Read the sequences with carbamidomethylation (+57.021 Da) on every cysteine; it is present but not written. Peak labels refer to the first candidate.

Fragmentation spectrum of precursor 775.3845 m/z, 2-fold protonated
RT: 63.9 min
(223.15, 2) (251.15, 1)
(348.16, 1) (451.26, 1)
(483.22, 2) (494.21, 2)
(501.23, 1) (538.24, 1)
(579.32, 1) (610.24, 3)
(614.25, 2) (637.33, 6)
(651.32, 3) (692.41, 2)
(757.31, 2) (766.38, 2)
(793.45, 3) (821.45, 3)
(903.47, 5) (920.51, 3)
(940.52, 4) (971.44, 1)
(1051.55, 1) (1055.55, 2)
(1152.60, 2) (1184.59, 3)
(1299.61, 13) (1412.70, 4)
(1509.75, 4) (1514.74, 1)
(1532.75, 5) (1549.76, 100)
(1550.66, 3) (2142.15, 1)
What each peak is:
ion	m/z
y3	451.26
y4	579.32
y5	692.41
y6	793.45
y7	940.52
y8	1055.55
y9	1184.59
y10	1299.61
y11	1412.70
b2	251.15
b5	610.24
b6	757.31
b8	971.44
b3-H2O	348.16
a2	223.15
p-H2O++	766.38
p	1549.76
Peptide: HIDEDFTLQYLR
Posterior probability: 99%
Next best: nothing close
Chemical formula: C70H104N18O22
Precursor error: -1.8 ppm
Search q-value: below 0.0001

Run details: The proteins had been digested by trypsin. Analysis was carried out on timsTOF Pro.